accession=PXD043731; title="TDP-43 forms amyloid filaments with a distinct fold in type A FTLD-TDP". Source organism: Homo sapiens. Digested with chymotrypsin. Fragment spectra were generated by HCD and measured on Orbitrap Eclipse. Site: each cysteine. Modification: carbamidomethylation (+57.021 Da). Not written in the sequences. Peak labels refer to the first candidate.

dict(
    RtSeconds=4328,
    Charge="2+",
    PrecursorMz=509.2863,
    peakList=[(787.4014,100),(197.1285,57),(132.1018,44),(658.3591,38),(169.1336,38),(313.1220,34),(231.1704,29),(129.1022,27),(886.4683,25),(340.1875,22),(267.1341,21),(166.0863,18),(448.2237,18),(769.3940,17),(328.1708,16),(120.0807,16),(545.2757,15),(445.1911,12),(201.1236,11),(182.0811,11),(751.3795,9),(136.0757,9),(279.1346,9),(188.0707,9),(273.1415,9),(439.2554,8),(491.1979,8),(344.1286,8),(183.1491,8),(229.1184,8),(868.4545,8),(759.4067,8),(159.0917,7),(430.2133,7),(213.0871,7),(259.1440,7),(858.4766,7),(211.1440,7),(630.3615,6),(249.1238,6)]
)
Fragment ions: 132.1018 = y1, 231.1704 = y2, 448.2237 = b4, 545.2757 = b5, 273.1415 = b5^2, 658.3591 = b6, 787.4014 = b7, 886.4683 = b8, 430.2133 = b4-H2O, 769.3940 = b7-H2O, 868.4545 = b8-H2O, 630.3615 = a6, 759.4067 = a7, 858.4766 = a8, 183.1491 = internal PI-CO, 201.1236 = internal EV-CO, 211.1440 = internal PI, 229.1184 = internal EV, 340.1875 = internal PIE, 439.2554 = internal PIEV
Candidates, best first:
#1 KMSTPIEVL [0.99]
Modifications: none
Molecular formula: C45H80N10O14S
Theoretical neutral mass: 1016.5576 Da
Precursor error: +0.4 ppm
Share of listed intensity explained: 54%
Backbone bonds with an ion: 5 of 8
Neutral mass: 1016.558 Da